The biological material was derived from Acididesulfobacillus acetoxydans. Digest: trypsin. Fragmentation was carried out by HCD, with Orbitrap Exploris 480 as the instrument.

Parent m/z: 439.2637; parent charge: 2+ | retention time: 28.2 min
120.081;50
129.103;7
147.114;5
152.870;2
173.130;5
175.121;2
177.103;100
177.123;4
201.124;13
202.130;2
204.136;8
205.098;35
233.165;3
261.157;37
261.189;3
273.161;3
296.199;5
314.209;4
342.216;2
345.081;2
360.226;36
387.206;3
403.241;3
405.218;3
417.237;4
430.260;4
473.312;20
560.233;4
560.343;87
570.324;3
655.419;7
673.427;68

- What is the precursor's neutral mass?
  Take the m/z, subtract 1.00728, multiply what remains by 2, and you get 876.513 Da.

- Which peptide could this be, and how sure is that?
  GFLSIVGGK, probability 99%

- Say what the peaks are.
  120.081 immonium F
129.103 y1-H2O
147.114 y1
173.130 int(LS-CO)
177.103 a2
201.124 int(LS)
204.136 y2
205.098 b2
261.157 y3
296.199 int(LSI-H2O)
314.209 int(LSI)
342.216 y4-H2O
360.226 y4
387.206 b4-H2O
405.218 b4
430.260 prec-H2O(2+)
473.312 y5
560.343 y6
655.419 y7-H2O
673.427 y7

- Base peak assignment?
  The annotation at m/z 177.103 is a2, which stands for the first 2 residues (GF), charge 1+, minus CO.